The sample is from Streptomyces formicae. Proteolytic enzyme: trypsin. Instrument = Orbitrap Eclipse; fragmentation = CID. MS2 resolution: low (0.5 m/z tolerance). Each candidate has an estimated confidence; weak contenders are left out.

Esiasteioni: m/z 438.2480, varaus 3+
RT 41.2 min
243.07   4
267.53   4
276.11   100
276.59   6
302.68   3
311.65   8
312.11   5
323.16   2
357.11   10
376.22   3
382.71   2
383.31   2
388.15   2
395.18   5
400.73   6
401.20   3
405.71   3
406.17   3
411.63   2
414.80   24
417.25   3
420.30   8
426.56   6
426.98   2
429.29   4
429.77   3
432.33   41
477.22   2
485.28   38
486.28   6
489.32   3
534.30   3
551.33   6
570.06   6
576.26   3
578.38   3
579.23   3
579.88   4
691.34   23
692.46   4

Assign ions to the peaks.
388.15 (y3 +NVR); 485.28 (y4 +P); 243.07 (y4++); 311.65 (y5++ +H); 376.22 (b1 +(tmtpro)-A); 489.32 (b2 +L); 576.26 (b3 +S); 691.34 (b4 +D); 414.80 (b5++ +H); 432.33 (precursor-H2O+++); 486.28 (y4 13C); 692.46 (b4 13C)

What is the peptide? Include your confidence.
(tmtpro)-ALSDHPNVR
Confidence in the match: 99%

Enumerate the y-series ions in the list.
y3, y4 and y5.

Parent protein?
Transcriptional regulator, LacI family (KY5_0991, A0A291Q2R4), residues 18 to 26.

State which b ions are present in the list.
b1, b2, b3, b4 and b5.

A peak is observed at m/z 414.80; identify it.
What appears at m/z 414.80 is b5++, namely the first 5 residues (ALSDH), charge 2+.